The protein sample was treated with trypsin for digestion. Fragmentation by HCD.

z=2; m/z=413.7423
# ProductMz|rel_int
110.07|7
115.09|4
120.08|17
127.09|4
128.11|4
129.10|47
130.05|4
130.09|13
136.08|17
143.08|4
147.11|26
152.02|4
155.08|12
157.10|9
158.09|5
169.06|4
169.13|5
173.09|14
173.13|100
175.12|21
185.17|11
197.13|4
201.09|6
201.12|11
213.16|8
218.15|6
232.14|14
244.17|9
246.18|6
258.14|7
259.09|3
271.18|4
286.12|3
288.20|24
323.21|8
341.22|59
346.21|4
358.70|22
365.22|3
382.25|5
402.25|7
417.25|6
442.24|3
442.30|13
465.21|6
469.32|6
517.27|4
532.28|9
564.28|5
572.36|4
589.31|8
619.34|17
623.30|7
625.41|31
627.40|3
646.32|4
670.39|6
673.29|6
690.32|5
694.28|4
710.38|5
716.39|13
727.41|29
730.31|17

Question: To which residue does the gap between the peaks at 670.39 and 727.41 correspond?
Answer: Subtraction gives 57.02, which matches the residue mass of glycine (G) (57.02).

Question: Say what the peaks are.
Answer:
a2 129.10
y7 727.41
y1 147.11
y4 442.30
y1-NH3 130.09
b2 157.10
y6 670.39
y2 246.18
b5-NH3 465.21
y7-NH3 710.38
b6-NH3 564.28
GNN internal 286.12

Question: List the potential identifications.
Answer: VGNNPVVK
Confidence in the match: very high, 99%
Could also be: -

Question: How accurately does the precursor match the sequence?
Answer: The error is -1.0 ppm, given a calculated m/z of 413.7427.

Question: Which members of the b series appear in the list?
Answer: b2.

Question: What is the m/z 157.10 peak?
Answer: The ion b2 gives the peak at m/z 157.10; it corresponds to the first 2 residues (VG), charge 1+.

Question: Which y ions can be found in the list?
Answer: y1, y2, y4, y6 and y7.